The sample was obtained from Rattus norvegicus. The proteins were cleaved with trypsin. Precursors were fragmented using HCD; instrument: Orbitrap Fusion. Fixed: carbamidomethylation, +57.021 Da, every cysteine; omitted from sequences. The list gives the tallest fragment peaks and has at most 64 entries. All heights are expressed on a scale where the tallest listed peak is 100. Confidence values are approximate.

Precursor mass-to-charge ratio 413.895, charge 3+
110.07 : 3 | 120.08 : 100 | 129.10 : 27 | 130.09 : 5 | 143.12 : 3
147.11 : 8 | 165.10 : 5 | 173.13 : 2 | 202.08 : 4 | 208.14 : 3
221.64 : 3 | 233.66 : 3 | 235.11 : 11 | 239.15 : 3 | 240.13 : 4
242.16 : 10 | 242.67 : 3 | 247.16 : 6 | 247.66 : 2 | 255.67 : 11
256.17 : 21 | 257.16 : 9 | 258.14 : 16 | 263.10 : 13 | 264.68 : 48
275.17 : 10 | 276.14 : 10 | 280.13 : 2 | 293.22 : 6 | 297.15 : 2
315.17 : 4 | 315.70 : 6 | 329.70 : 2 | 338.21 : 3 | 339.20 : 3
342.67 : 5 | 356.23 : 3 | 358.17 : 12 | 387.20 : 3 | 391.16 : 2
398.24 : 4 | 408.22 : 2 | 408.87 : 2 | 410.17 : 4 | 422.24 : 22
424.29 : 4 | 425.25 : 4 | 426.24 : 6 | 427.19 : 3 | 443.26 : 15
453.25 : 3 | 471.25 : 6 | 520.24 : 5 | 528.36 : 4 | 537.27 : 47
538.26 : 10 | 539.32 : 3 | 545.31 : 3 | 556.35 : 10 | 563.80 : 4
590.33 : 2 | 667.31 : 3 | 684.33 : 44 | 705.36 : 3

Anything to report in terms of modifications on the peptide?
No modification to report.

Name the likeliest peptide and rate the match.
LKNSLFDFQK
Certainty: 0.99
Also possible: none

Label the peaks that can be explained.
120.08 [Imm-F] | 129.10 [y1-H2O] | 130.09 [y1-NH3] | 147.11 [y1] | 202.08 [int. NS] | 235.11 [int. FD-CO] | 257.16 [y2-H2O] | 258.14 [y2-NH3] | 263.10 [int. FD] | 275.17 [y2] | 276.14 [int. FQ] | 297.15 [int. NSL-H2O] | 315.17 [int. NSL] | 338.21 [b3-H2O] | 339.20 [b3-NH3] | 342.67 [y5^2+] | 356.23 [b3] | 391.16 [int. DFQ] | 408.22 [p-NH3^3+] | 410.17 [int. FDF] | 422.24 [y3] | 426.24 [b4-NH3] | 443.26 [b4] | 520.24 [y4-NH3] | 537.27 [y4] | 539.32 [b5-NH3] | 556.35 [b5] | 563.80 [y9^2+] | 667.31 [y5-NH3] | 684.33 [y5]

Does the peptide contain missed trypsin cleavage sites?
1 skipped, after K2.

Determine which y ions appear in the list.
y1, y2, y3, y4, y5 and y9.

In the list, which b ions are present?
b3, b4 and b5.

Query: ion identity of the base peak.
m/z 120.08 represents Imm-F, namely the immonium ion of phenylalanine.